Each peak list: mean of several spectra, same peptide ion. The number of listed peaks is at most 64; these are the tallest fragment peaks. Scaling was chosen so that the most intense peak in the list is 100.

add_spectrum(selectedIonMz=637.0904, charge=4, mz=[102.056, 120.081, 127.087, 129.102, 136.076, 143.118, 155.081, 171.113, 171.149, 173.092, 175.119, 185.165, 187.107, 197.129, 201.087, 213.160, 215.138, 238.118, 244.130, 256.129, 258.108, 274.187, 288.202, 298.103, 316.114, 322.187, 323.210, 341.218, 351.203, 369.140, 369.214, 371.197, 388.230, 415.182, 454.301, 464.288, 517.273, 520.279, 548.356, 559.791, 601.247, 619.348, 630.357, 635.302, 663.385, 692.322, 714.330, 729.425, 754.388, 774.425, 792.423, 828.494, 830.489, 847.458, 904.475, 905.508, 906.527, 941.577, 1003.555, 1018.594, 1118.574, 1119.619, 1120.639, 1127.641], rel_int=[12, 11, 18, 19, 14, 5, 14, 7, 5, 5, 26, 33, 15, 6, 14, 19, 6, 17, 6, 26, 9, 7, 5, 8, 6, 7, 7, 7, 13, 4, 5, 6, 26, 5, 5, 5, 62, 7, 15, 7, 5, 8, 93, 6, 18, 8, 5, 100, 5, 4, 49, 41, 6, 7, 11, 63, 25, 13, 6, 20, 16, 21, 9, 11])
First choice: LVKDYLDGVDVAEGELVVLEN(deam)VR (good)
Modifications: deamidation on N21
Formula: C113H185N27O39
Theoretical neutral mass: 2544.3323 Da
Explained intensity: 16%
Cleavages seen: 8 of 22
From protein: Phosphoglycerate kinase (pgk, P0A799)
Taxon: Escherichia coli
Order taken from the database: L1-V2, K3-Y5, L6-D7, V11-N21
Peak labels: [(175.119, "y(1)"), (274.187, "y(2)"), (213.160, "b(2)"), (619.348, "b(5)"), (847.458, "b(7)"), (904.475, "b(8)"), (1003.555, "b(9)"), (1118.574, "b(10)"), (559.791, "b(10) 2+"), (185.165, "a(2)"), (102.056, "imm(E)"), (136.076, "imm(Y)")]

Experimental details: Sample source (organism): Escherichia coli. Fragmented using HCD.